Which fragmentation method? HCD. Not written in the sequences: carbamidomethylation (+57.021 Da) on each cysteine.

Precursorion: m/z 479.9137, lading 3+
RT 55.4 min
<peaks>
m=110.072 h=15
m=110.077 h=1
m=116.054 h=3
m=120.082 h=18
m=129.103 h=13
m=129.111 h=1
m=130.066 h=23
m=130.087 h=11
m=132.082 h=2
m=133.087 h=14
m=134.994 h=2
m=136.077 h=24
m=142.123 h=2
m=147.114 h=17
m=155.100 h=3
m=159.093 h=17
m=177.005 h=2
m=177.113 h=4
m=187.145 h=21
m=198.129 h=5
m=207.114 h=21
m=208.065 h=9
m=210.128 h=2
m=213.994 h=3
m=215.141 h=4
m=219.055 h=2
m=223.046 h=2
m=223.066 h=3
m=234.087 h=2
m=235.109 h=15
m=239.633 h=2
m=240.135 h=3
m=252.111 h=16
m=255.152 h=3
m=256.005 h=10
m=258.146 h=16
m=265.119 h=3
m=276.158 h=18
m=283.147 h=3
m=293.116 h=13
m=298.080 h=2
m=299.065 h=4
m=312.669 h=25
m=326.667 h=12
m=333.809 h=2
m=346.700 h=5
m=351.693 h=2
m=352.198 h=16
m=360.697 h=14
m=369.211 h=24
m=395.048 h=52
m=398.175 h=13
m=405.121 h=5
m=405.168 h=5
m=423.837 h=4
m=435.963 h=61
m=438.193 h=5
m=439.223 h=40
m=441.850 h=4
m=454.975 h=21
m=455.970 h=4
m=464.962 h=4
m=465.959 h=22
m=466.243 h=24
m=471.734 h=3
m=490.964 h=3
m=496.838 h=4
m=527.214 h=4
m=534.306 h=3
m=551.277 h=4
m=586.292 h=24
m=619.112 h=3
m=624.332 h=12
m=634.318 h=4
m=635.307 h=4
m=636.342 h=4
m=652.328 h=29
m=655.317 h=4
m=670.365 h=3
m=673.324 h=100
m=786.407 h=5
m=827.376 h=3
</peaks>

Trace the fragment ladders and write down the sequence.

At charge 3+, a precursor m/z of 479.9137 gives a neutral mass of 1436.719 Da.

y-ion series, C-terminus onward, starting at 19.018 (water plus a proton):
y1 147.114: +128.096 = K
y2 276.158: +129.044 = E
y3 439.223: +163.065 = Y
y4 586.292: +147.069 = F
y5 673.324: +87.032 = S
y6 786.407: +113.083 = L/I
Last y -> MH+ (whole peptide): 651.32 = an open gap

The b series is read from the N-terminus and starts from a proton (1.007):
b2 215.141: +214.134 = a mass that would fit L/I + T
b3 352.198: +137.057 = H
b4 466.243: +114.045 = N
b5 652.328: +186.085 = W

Combined: <gap 214.134>HNWLSFYEK. These steps give only the mass of each gap. Mass does not tell L from I, so L stands for either.

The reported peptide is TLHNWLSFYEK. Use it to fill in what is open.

The gap of 214.134 is TL, calculated 214.132.
The whole peptide comes to 1436.709 Da, against 1436.719 measured.

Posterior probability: 0.99
Labelled peaks: 147.114 y1 | 276.158 y2 | 439.223 y3 | 586.292 y4 | 673.324 y5 | 786.407 y6 | 215.141 b2 | 352.198 b3 | 466.243 b4 | 652.328 b5 | 326.667 b5++ | 129.103 y1-H2O | 130.087 y1-NH3 | 258.146 y2-H2O | 130.066 y2-NH3++ | 655.317 y5-H2O | 634.318 b5-H2O | 635.307 b5-NH3 | 187.145 a2 | 624.332 a5 | 207.114 int. SF-CO | 235.109 int. SF | 252.111 int. HN | 265.119 int. YE-CO | 293.116 int. YE | 398.175 int. SFY | 438.193 int. HNW | 527.214 int. SFYE | 551.277 int. LHNW | 110.072 immonium H | 120.082 immonium F | 136.077 immonium Y | 159.093 immonium W